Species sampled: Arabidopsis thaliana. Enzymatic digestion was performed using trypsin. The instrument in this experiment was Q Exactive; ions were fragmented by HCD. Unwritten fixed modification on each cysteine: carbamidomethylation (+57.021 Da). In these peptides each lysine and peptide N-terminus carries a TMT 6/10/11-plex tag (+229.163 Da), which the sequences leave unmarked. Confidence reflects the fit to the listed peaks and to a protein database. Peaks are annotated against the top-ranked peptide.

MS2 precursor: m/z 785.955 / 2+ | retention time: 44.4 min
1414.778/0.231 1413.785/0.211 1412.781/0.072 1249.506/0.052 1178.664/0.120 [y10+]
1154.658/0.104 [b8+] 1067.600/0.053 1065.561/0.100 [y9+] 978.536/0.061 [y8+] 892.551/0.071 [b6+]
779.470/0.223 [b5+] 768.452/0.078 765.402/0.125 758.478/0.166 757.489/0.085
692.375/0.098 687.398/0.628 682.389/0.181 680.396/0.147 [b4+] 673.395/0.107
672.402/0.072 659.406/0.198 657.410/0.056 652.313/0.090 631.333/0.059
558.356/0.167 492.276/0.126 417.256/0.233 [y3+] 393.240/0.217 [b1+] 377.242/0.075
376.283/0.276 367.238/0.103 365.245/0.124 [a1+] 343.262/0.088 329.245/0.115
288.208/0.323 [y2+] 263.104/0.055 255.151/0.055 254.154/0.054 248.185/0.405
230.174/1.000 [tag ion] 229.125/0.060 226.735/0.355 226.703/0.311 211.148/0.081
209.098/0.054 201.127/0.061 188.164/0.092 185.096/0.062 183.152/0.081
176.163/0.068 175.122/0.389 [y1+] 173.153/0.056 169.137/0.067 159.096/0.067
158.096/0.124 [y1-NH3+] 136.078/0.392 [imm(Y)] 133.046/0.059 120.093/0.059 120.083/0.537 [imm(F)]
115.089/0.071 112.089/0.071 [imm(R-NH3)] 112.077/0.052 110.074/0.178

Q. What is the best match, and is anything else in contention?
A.
#1 YLSSVLFDELR (99%)

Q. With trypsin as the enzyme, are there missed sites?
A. No.

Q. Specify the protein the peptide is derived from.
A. Bifunctional L-3-cyanoalanine synthase/cysteine synthase C1, mitochondrial (CYSC1, Q9S757), residues 346 to 356; number of other genes with the same peptide: 1.

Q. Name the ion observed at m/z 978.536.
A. That peak, m/z 978.536, is y8+: the last 8 residues (SVLFDELR), charge 1+.

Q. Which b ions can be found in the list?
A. b1, b4, b5, b6 and b8.